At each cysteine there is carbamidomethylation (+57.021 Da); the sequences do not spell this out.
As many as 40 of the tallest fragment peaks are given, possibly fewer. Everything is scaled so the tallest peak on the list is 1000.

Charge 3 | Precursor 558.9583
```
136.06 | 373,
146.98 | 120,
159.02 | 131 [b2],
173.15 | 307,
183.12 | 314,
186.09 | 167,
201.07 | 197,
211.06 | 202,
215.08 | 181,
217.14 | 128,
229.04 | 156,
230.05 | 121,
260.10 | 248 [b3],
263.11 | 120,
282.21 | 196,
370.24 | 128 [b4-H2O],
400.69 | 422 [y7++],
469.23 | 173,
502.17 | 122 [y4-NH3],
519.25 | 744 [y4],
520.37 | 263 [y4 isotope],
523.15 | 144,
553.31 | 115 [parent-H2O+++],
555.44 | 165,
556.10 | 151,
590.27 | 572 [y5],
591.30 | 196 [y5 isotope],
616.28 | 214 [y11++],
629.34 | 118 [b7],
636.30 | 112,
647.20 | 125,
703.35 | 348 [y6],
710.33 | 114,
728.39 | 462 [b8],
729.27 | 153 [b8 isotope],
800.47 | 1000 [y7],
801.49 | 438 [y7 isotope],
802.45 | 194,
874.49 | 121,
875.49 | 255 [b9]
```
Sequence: ASTKGPSVFPLAPCSR 0.99
Modifications: only the fixed ones
Chemical formula: C73H119N21O22S
Calculated mass: 1673.8559 Da
Error: -1.7 ppm
Explained intensity: 60%
Bonds covered: 9 of 15
Stretches of unproven order: A1-S2, K4-G5, P6-S7, P13-R16

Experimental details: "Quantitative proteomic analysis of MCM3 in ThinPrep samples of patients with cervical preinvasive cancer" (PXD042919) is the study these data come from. Species sampled: Homo sapiens. Pilot clinical proteomics study testing whether proteins measured in residual ThinPrep cervical cytology samples (notably MCM3 and EVPL) can discriminate women with no lesion (NILM), ASC-US and low-grade lesion or worse (≥LSIL). These runs are the label-free DDA shotgun analyses of individual patient ThinPrep samples, measured in monthly batches on two Orbitrap instruments; targeted PRM was used for quantification. Sample conditions: material: cervical cytology cells (ThinPrep liquid-based sample); method: Orbitrap Fusion, DDA. Proteolytic enzyme: trypsin. Fragments were measured at unit resolution, so match them within 0.5 m/z.